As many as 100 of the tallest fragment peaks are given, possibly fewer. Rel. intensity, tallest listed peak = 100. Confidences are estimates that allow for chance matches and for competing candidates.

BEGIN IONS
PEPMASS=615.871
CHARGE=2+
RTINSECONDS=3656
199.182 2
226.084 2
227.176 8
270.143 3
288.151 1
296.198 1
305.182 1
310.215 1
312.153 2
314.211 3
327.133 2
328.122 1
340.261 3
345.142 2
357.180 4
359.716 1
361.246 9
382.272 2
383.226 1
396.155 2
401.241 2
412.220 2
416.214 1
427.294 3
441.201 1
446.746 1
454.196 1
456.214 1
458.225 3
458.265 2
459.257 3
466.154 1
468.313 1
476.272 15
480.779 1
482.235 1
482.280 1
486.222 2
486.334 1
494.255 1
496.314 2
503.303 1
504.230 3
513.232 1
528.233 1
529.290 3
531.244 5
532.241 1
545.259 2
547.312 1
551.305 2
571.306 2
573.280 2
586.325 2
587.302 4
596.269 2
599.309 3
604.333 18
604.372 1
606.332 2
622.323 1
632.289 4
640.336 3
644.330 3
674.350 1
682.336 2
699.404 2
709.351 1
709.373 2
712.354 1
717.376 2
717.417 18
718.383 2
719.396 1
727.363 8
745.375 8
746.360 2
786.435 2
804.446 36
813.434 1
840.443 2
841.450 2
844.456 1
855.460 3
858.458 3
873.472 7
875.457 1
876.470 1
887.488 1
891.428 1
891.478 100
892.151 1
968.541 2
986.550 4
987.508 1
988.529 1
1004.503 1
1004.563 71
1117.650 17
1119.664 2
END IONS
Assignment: ILISSLQDTLK
Match probability: 99%
Other candidates: none found
Share of listed intensity explained: 71%; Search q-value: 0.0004; Observed mass: 1229.727 Da
Peak assignments: a(2) at 199.182, b(2) at 227.176, internal LIS-H2O at 296.198, internal LIS at 314.211, internal QDT-H2O at 327.133, b(3) at 340.261, internal QDT at 345.142, internal LQD at 357.180, y(3) at 361.246, internal LISS at 401.241, internal SSLQ at 416.214, b(4) at 427.294, internal LQDT at 458.225, y(4)-H2O at 458.265, y(4) at 476.272, b(5)-H2O at 496.314, y(5)-H2O at 586.325, y(5)-NH3 at 587.302, y(5) at 604.333, y(6)-H2O at 699.404, y(6) at 717.417, y(7)-H2O at 786.435, y(7) at 804.446, y(8)-H2O at 873.472, y(8) at 891.478, y(9)-H2O at 986.550, y(9) at 1004.563, y(10) at 1117.650

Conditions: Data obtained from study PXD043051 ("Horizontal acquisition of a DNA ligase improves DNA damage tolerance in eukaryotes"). Origin (species): Adineta vaga. The proteins underwent trypsin digestion. Instrument of acquisition: timsTOF Pro.